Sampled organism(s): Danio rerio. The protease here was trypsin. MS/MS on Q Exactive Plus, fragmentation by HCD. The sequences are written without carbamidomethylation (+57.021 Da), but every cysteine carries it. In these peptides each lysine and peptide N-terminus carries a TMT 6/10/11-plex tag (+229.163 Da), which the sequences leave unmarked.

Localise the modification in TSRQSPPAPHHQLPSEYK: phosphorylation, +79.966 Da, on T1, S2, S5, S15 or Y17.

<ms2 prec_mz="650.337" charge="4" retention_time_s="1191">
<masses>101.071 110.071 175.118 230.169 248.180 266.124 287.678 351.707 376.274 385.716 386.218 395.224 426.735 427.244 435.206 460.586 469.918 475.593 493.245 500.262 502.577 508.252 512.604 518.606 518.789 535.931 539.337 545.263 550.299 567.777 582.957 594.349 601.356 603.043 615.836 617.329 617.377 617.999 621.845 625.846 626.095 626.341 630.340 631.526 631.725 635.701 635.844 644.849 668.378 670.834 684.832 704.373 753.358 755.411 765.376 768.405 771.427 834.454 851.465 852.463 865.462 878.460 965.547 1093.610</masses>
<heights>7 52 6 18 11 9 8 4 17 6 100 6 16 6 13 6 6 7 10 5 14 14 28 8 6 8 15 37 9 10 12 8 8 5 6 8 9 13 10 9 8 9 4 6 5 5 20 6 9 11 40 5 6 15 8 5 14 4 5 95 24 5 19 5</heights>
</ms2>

The site that agrees with b3++ at 287.678 and b4++ at 351.707 is S5 and not S2. S5, not T1, is consistent with b3++ at 287.678 and b4++ at 351.707. Compatible with b12+++ at 545.263, b10++ at 684.832 and y5 at 852.463: S5. Not compatible: S15. Assigned site S5: TSRQS[Phospho]PPAPHHQLPSEYK.

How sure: very strong
Labelled peaks: 101.071 -> imm Q, 110.071 -> imm H, 230.169 -> intact tag, 266.124 -> internal HQ, 287.678 -> b3++, 351.707 -> b4++, 376.274 -> y1, 386.218 -> b5-H3PO4++, 426.735 -> y5++, 435.206 -> b5++, 500.262 -> internal PPAPH, 502.577 -> b11+++, 512.604 -> y11+++, 518.789 -> b8-H3PO4++, 539.337 -> y2, 545.263 -> b12+++, 567.777 -> b8++, 582.957 -> b13+++, 615.836 -> y8++, 625.846 -> precursor-H3PO4++++, 626.095 -> precursor-H3PO4++++ isotope, 626.341 -> precursor-H3PO4++++ 2nd isotope, 635.844 -> b10-H3PO4++, 668.378 -> y3, 684.832 -> b10++, 704.373 -> b11-H3PO4++, 753.358 -> b11++, 755.411 -> y4, 768.405 -> y11++, 771.427 -> b5-H3PO4, 834.454 -> y5-H2O, 852.463 -> y5, 865.462 -> y13++, 965.547 -> y6, 1093.610 -> y7